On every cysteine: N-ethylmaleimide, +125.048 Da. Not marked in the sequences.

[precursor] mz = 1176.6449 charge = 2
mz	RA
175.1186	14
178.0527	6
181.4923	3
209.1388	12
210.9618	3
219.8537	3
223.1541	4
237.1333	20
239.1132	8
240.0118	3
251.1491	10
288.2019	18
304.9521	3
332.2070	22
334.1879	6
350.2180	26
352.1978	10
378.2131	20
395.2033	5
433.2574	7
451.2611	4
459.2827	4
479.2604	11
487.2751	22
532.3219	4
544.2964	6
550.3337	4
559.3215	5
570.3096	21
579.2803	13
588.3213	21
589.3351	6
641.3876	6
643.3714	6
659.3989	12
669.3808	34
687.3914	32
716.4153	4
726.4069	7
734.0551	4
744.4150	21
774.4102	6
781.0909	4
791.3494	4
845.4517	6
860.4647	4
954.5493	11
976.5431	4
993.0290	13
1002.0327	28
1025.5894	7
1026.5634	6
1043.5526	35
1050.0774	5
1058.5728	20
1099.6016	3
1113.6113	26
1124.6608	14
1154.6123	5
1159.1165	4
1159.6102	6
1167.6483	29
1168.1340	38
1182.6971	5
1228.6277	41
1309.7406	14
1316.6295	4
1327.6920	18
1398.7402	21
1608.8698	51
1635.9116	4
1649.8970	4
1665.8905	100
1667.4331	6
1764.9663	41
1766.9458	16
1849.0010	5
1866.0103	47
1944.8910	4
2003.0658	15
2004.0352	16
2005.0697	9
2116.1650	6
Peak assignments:
ion	m/z
y1	175.1186
a2	209.1388
int. IH-CO	223.1541
b2	237.1333
int. HT	239.1132
int. IH	251.1491
y2	288.2019
b3-H2O	332.2070
int. IHT-H2O	334.1879
b3	350.2180
int. IHT	352.1978
int. HTVG	395.2033
a4	459.2827
b4	487.2751
y5	559.3215
b5-H2O	570.3096
b5	588.3213
a6	659.3989
b6-H2O	669.3808
b6	687.3914
a7	716.4153
b7-H2O	726.4069
b7	744.4150
y7	774.4102
y8	845.4517
b9	954.5493
y20-H2O++	993.0290
y20++	1002.0327
b10	1025.5894
y10	1043.5526
y21-NH3++	1050.0774
y21++	1058.5728
y22-NH3++	1099.6016
b11	1124.6608
precursor-H2O++	1167.6483
precursor-NH3++	1168.1340
y12	1228.6277
b13	1309.7406
y13	1327.6920
y14	1398.7402
y16	1608.8698
b17	1665.8905
y18	1764.9663
y19-NH3	1849.0010
y19	1866.0103
y20	2003.0658
y21	2116.1650
Match: HVIHTVGPIAVGQPTASQAAELR
Reliability: 0.99
Chemical formula: C103H170N32O31; Precursor error: +1.8 ppm; Intensity explained: 79%; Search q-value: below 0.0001; Measured neutral mass: 2351.275 Da

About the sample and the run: The sample derives from Rattus norvegicus. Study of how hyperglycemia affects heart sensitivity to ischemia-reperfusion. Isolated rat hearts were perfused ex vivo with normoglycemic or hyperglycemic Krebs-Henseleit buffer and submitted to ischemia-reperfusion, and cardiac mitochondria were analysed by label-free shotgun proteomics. The sample: material: cardiac mitochondria; treatment: ex vivo ischemia-reperfusion; medium: hyperglycemic Krebs-Henseleit buffer. Digestion enzyme: trypsin. MS instrument: Q Exactive HF.